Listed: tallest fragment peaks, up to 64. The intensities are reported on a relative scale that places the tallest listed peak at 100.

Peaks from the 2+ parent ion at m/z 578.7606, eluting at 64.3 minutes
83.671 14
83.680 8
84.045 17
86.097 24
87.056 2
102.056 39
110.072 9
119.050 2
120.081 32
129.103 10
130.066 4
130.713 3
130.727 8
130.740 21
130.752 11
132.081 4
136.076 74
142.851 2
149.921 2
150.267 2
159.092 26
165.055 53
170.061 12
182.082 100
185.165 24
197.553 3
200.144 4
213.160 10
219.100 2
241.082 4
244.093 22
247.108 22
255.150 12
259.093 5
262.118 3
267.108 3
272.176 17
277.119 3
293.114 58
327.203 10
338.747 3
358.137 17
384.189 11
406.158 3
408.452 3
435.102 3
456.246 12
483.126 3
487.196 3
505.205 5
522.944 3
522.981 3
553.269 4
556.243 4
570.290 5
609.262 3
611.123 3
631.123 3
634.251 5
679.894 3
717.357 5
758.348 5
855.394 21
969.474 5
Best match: LVNENFEEY, 99%
Mods: none; Molecular formula: C52H73N11O19; Share of listed intensity explained: 58%; Bonds covered: 6 of 8; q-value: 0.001; From protein: Retinol-binding protein 1 (RBP1, P09455); Location: 12-20; Protein's organism: Homo sapiens; Order not shown by the fragments: L1-V2
Annotation: 182.082 (y1); 136.076 (imm Y); 293.114 (y2-H2O); 102.056 (imm E); 120.081 (imm F); 86.097 (imm L/I); 185.165 (a2); 244.093 (internal-NE); 358.137 (internal-NEN); 84.045 (imm E-H2O); 456.246 (b4); 213.160 (b2); 327.203 (b3); 717.357 (b6); 570.290 (b5); 505.205 (internal-NENF); 259.093 (internal-EE); 241.082 (internal-EE-H2O); 406.158 (internal-FEE); 277.119 (internal-FE); 262.118 (internal-NF); 87.056 (imm N)

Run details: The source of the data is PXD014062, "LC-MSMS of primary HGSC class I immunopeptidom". The analysed material came from Homo sapiens. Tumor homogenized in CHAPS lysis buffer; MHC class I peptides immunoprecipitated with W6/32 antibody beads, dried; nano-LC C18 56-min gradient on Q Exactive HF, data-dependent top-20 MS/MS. The experiment did not involve protease digestion of the sample. Run on Q Exactive HF.